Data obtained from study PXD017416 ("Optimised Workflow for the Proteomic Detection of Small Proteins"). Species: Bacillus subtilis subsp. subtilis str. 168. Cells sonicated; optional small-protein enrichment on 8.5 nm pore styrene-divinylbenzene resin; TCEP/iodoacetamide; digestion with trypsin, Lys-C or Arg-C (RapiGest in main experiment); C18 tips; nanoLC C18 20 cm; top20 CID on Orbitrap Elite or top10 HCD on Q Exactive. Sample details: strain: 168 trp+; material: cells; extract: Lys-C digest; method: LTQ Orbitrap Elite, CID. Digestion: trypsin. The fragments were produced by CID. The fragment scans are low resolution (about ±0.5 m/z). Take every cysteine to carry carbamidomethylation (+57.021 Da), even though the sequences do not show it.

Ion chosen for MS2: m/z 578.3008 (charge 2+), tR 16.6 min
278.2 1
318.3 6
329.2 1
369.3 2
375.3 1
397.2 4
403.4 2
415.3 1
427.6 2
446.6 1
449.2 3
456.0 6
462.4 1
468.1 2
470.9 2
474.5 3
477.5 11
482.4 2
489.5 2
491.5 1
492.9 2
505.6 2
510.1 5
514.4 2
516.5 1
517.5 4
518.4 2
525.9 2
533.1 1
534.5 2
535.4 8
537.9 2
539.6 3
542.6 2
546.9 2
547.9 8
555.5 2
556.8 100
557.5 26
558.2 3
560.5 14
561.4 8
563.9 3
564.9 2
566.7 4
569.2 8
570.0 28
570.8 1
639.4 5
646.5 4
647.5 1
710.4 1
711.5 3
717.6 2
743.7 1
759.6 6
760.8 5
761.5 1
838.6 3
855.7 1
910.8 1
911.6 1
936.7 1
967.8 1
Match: AMGHIEAGAK(+43.01)K
Confidence: likely, 80%
Could also be: AMGHIEAGAKK(+43.01) - long shot, 10%
Precursor neutral mass: 1154.587 Da
Annotation (first sequence): 318.3 [y2], 397.2 [b4], 477.5 [y9^2+], 517.5 [y5], 639.4 [b6], 646.5 [y6], 647.5 [y6 iso1], 759.6 [y7], 838.6 [b9]